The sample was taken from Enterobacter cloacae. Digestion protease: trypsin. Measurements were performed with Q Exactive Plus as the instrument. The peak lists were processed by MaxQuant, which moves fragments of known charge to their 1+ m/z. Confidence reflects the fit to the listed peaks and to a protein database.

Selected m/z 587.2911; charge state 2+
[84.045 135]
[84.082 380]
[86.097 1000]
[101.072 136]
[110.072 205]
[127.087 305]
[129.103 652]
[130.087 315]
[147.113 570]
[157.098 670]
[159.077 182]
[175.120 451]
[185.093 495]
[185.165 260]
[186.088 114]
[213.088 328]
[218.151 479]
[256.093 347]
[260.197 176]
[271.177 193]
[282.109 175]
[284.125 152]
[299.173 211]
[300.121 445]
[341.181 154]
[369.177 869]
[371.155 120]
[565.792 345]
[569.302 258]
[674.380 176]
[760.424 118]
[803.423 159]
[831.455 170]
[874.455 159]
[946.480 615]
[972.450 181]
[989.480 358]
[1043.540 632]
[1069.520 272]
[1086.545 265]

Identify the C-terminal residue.
Arginine, symbol R.

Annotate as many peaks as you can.
175.12 y1, 803.42 y7, 874.46 y8, 989.48 y9, 1086.55 y10, 185.09 b2, 300.12 b3, 371.16 b4, 972.45 y9-NH3, 1069.52 y10-NH3, 282.11 b3-H2O, 157.10 a2, 284.13 int(PDA), 86.10 imm. L/I

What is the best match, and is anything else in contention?
SPDATDTLPTR
Match confidence: 0.99
Other contenders: none found

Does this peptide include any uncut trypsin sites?
Missed sites: 0.

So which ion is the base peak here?
m/z 86.097: imm. L/I, the immonium ion of leucine or isoleucine.